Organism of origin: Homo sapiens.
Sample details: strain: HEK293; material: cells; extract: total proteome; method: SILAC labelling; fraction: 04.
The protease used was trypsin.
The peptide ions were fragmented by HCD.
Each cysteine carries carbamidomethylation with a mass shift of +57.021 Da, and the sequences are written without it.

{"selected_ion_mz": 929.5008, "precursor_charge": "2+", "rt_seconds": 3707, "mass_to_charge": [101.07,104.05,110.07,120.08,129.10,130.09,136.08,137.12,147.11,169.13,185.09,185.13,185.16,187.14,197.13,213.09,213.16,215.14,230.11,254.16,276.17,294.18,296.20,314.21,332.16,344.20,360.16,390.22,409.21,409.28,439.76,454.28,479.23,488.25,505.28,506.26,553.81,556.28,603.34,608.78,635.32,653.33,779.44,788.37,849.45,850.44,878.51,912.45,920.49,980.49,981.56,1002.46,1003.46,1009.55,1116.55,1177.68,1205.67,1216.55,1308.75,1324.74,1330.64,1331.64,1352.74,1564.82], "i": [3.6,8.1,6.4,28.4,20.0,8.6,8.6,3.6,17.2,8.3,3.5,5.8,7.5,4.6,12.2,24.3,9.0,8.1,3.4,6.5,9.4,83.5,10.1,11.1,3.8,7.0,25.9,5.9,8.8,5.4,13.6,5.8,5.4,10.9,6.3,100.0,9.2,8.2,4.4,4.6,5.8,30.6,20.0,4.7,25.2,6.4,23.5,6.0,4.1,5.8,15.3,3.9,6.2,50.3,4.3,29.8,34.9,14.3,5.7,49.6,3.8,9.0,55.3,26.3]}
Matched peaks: y1 at 147.11 | y2 at 294.18 | y3 at 409.21 | y4 at 506.26 | y5 at 653.33 | y7 at 849.45 | y8 at 980.49 | b2 at 254.16 | b4 at 454.28 | b7 at 779.44 | b8 at 878.51 | b8²⁺ at 439.76 | b9 at 1009.55 | b9²⁺ at 505.28 | b10²⁺ at 553.81 | b11 at 1205.67 | b11²⁺ at 603.34 | b12 at 1352.74 | b14 at 1564.82 | y1-H2O at 129.10 | y1-NH3 at 130.09 | y2-H2O at 276.17 | y4-H2O at 488.25 | y5-H2O at 635.32 | a9 at 981.56 | a11 at 1177.68 | a12 at 1324.74 | precursor-H2O²⁺ at 920.49 | int(PV-CO) at 169.13 | int(PD-CO) at 185.09 | int(PV) at 197.13 | int(PD) at 213.09 | int(PVF) at 344.20 | int(FPD) at 360.16 | int(PVEVM) at 556.28 | Imm-M at 104.05 | Imm-F at 120.08
Interpretation: PRVTPVEVMPVFPDFK, confident
Error: +0.6 ppm
Matched intensity: 82%
Bond coverage: 11 of 15
Taxon: Homo sapiens
Measured neutral mass: 1856.987 Da
Stretches of unproven order: P1-R2, V3-T4, P5-E7